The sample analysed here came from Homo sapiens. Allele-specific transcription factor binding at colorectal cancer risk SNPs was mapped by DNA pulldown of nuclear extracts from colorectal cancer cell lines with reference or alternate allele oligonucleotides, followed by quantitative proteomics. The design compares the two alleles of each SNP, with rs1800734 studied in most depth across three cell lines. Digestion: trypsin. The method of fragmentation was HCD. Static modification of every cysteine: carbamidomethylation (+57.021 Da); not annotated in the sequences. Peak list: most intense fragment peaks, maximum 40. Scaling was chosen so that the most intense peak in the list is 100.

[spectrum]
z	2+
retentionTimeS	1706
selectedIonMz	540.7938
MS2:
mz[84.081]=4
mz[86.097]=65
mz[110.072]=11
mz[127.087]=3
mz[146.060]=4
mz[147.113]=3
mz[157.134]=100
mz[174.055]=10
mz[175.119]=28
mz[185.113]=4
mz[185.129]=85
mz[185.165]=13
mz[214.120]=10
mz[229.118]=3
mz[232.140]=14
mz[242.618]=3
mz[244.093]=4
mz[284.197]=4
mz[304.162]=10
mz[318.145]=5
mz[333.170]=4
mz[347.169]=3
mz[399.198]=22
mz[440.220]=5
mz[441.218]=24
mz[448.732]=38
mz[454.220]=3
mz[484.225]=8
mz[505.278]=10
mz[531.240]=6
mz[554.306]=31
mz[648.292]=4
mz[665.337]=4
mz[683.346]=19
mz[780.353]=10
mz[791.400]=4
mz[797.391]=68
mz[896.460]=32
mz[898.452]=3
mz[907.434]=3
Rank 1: ALVNQ(deam)LHER
Reliability: secure, 98%
Calculated monoisotopic mass: 1079.5724 Da
Mass error: +0.6 ppm
Share of listed intensity explained: 84%
Neutral mass: 1079.573 Da
Stretches of unproven order: none
Peak annotations: 175.119 (y1+), 304.162 (y2+), 441.218 (y3+), 554.306 (y4+), 683.346 (y5+), 797.391 (y6+), 399.198 (y6++), 896.460 (y7+), 448.732 (y7++), 505.278 (y8++), 185.129 (b2+), 284.197 (b3+), 665.337 (y5-H2O+), 333.170 (y5-H2O++), 440.220 (y7-NH3++), 157.134 (a2+), 214.120 (internal-VN), 244.093 (internal-NQ(deam)), 86.097 (immonium L/I), 110.072 (immonium H)